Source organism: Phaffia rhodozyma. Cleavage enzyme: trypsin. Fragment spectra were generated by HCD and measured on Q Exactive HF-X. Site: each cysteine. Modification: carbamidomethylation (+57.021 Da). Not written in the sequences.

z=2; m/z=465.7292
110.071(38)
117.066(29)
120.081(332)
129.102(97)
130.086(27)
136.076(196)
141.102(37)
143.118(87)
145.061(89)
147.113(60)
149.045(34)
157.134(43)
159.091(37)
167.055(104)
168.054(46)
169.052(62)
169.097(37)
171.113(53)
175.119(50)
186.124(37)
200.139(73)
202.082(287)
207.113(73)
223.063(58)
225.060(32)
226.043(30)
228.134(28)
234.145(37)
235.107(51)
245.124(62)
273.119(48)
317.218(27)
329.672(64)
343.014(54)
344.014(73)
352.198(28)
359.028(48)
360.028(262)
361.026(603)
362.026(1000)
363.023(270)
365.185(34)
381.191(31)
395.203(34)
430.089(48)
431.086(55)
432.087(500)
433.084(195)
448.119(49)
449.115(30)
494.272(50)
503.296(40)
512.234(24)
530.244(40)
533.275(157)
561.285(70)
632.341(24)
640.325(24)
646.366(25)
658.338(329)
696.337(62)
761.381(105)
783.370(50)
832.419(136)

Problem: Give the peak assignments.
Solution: 117.066: a(2) | 129.102: y(1)-18 | 130.086: y(1)-17 | 145.061: b(2) | 147.113: y(1) | 159.091: W immonium | 202.082: b(3) | 245.124: a(4) | 273.119: b(4) | 329.672: y(5)^2+ | 561.285: y(4) | 658.338: y(5)

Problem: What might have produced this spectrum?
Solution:
1) SGGAPPWMK	very strong, 99%

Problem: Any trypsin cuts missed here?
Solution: None were missed.

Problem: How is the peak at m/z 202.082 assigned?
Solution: The peak at m/z 202.082 is assigned to b(3), which represents the first 3 residues (SGG), charge 1+.